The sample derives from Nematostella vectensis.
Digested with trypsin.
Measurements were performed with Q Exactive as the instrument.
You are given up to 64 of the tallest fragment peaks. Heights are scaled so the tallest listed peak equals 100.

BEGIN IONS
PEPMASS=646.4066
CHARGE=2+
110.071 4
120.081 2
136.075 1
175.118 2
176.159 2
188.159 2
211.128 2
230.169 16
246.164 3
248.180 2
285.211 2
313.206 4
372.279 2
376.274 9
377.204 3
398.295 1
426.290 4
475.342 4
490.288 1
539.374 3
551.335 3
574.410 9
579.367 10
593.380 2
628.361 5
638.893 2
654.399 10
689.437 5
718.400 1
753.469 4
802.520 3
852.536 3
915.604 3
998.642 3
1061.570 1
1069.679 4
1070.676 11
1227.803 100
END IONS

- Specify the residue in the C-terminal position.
  Residue: lysine (K).

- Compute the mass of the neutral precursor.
  Neutral mass = 2 × (m/z − 1.00728) = 1290.799 Da.

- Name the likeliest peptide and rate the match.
  (+229.16)-M(+15.99)LLDVVK(+229.16) (very high)

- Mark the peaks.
  376.274  y1
475.342  y2
574.410  y3
689.437  y4
802.520  y5
915.604  y6
377.204  b1
490.288  b2
718.400  b4
426.290  b2-CH4SO
539.374  b3-CH4SO
654.399  b4-CH4SO
753.469  b5-CH4SO
852.536  b6-CH4SO
230.169  intact tag

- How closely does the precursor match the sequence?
  Expected m/z 646.4066; deviation 0.0 ppm.

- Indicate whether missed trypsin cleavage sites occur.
  It has none.

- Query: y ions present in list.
  y1, y2, y3, y4, y5 and y6.

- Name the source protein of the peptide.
  26S proteasome non-ATPase regulatory subunit 6 (NEMVEDRAFT_v1g195005, A7SZN8), residues 40 to 46.